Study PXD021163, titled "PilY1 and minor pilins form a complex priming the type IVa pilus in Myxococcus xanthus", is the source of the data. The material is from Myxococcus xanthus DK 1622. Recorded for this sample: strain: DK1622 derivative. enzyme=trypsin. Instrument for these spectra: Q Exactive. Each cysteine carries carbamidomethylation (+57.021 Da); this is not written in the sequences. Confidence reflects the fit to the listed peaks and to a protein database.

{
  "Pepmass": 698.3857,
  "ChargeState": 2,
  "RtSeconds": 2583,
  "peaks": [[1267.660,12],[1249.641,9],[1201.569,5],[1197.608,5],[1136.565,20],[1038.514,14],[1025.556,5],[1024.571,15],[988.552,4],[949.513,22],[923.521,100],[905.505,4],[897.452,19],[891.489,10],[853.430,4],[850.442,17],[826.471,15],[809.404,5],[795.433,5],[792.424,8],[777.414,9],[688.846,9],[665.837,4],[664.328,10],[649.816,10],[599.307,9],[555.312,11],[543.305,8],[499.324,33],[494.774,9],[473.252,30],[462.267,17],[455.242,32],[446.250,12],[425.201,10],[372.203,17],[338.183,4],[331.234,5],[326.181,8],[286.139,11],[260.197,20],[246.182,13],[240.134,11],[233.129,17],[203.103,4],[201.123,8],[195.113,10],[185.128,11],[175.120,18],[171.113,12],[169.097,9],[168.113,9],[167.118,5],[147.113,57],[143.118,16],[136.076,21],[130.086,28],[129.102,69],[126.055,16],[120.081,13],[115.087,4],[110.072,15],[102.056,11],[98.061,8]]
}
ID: KGWTPPTEPAALK [0.99]
Calculated monoisotopic mass: 1394.7558 Da
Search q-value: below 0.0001
Organism: Myxococcus xanthus
Annotated peaks: 102.056 imm E, 129.102 y1-H2O+, 130.086 y1-NH3+, 147.113 y1+, 167.118 PP-CO internal, 168.113 b2-H2O+, 169.097 b2-NH3+, 185.128 AL internal, 195.113 PP internal, 240.134 PAA internal, 260.197 y2+, 331.234 y3+, 372.203 b3+, 425.201 PPTE internal, 455.242 b4-H2O+, 462.267 y9++, 473.252 b4+, 499.324 y5+, 826.471 y8+, 897.452 b8+, 905.505 y9-H2O+, 923.521 y9+, 1024.571 y10+, 1136.565 b11+, 1267.660 y12+